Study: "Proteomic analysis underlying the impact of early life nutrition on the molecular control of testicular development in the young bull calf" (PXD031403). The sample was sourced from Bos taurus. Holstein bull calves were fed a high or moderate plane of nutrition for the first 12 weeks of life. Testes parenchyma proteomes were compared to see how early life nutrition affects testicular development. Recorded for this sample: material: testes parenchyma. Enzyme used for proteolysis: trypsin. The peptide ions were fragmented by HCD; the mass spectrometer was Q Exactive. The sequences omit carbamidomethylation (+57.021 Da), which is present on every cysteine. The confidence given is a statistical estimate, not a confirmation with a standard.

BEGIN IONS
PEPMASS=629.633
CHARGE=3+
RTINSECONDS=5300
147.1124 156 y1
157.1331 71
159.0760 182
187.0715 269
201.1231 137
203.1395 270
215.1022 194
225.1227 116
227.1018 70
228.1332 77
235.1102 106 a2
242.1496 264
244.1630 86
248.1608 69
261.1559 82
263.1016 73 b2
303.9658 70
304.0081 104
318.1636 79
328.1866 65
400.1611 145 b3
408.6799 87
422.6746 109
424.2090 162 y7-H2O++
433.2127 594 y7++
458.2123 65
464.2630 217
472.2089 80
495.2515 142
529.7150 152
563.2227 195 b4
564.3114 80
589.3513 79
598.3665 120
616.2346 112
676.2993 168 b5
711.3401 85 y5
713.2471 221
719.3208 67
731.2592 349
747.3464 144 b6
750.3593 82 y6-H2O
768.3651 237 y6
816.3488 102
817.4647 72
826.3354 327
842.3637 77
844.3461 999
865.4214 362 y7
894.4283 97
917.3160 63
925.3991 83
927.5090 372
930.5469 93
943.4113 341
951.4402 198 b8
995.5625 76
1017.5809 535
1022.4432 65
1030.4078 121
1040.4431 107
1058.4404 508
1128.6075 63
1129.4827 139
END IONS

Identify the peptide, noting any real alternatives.
DFHYIAFGAPGTYNWK [very strong]
Likely also present: LQSLDLLLDTK (2+), giving 242.1496 is b2, 248.1608 is y2, 589.3513 is y5, 817.4647 is y7, 930.5469 is y8, 1017.5809 is y9